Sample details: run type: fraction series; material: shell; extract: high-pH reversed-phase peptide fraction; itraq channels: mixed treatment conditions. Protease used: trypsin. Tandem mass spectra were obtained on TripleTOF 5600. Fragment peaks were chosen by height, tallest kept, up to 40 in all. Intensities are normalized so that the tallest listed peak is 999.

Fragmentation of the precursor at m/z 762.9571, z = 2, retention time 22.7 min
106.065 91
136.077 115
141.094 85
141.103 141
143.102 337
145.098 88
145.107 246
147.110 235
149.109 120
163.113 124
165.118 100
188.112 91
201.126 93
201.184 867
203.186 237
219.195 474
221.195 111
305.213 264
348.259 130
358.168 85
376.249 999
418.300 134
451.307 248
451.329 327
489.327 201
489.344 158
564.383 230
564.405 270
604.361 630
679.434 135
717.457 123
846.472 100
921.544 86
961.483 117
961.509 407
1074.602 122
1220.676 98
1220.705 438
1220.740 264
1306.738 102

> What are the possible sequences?
[+304.2054]-AIDLEDIK[+304.2054], very strong, 99%

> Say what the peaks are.
whole tag 305.213, a1 348.259, b1 376.249, b2 489.327, y2 564.405, b3 604.361, y3 679.434, b4 717.457, b5 846.472, y5 921.544, b6 961.509, b7 1074.602

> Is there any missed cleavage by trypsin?
No.

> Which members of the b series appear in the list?
b1, b2, b3, b4, b5, b6 and b7.

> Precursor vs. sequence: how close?
The theoretical value, m/z 762.9583, yields a relative error of -1.6 ppm.